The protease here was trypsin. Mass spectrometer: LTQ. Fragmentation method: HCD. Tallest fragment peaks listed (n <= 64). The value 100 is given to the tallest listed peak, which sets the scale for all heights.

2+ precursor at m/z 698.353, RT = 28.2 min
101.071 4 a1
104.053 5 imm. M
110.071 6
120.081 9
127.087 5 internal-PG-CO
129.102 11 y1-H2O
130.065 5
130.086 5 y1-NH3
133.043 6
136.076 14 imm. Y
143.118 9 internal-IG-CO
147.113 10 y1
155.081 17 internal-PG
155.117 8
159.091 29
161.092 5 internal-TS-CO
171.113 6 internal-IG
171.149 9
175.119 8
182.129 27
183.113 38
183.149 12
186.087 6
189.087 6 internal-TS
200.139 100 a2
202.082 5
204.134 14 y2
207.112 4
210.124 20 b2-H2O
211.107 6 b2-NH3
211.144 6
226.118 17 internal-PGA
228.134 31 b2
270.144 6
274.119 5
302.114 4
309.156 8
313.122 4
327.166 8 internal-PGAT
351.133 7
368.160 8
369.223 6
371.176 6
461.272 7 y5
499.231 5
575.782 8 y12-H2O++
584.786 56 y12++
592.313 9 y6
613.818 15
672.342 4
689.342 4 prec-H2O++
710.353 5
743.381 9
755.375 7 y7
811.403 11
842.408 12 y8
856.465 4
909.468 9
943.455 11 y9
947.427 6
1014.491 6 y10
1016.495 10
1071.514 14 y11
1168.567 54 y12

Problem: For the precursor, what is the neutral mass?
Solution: It comes to 1394.691 Da, via (m/z − 1.00728) × 2.

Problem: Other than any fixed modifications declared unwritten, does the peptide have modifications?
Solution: None.

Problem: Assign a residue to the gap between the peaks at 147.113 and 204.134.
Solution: Taking the difference yields 57.021, in agreement with glycine (G), residue mass 57.021.

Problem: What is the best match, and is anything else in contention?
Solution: QVPGATSYMGSIGK
Match probability: 99%

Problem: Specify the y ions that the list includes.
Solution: y1, y2, y5, y6, y7, y8, y9, y10, y11 and y12.

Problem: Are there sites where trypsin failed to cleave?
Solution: No missed cleavages.

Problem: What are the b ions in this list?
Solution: b2.

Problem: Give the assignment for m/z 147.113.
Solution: The ion y1 accounts for m/z 147.113: the last residue (K), charge 1+.